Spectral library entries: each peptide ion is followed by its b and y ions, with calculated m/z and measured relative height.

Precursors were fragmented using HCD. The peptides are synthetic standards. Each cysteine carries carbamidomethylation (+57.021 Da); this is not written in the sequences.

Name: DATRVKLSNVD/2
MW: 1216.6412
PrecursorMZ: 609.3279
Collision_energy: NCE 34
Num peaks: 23
134.045 7 y1
187.071 64 b2
233.113 74 y2
288.119 13 b3
336.195 4 b6++
347.156 9 y3
392.737 21 b7++
434.188 8 y4
436.253 72 b8++
444.220 58 b4
465.772 2 y8++
493.275 80 b9++
516.296 16 y9++
542.809 100 b10++
547.272 8 y5
551.814 59 y10++
671.383 88 b6
675.367 8 y6
774.436 5 y7
784.468 53 b7
871.500 31 b8
985.543 36 b9
1031.584 4 y9

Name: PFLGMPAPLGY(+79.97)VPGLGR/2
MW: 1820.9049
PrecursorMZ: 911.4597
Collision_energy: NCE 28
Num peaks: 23
232.140 4 y2
245.128 18 b2
358.213 10 b3
415.234 22 b4
499.299 18 y5
546.274 22 b5
554.781 15 y10++
598.367 3 y6
638.826 14 y12++
643.327 3 b6
704.346 4 y13++
714.364 8 b7
789.399 3 y15++
898.418 9 y8
924.501 2 b9
1011.502 1 y9
1108.555 41 y10
1179.592 5 y11
1276.645 100 y12
1323.621 4 b12
1407.685 3 y13
1464.707 13 y14
1577.791 3 y15

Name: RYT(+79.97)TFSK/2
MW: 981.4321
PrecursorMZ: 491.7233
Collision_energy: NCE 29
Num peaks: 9
147.113 78 y1
234.145 100 y2
320.172 40 b2
381.213 16 y3
482.261 33 y4
501.186 8 b3
602.233 7 b4
749.302 14 b5
836.334 10 b6

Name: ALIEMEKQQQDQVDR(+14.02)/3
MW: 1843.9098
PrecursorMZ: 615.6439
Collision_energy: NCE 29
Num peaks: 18
185.128 54 b2
189.135 21 y1
298.213 13 b3
304.162 9 y2
403.230 8 y3
427.255 7 b4
531.289 18 y4
579.797 29 y9++
644.318 21 y10++
646.315 25 y5
687.338 3 b6
709.838 59 y11++
774.374 100 y6
830.902 78 y13++
887.444 3 y14++
902.433 13 y7
1030.491 13 y8
1158.586 3 y9

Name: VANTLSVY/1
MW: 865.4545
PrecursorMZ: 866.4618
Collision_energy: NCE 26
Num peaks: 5
285.156 39 b3
386.203 85 b4
499.287 95 b5
586.320 70 b6
685.388 100 b7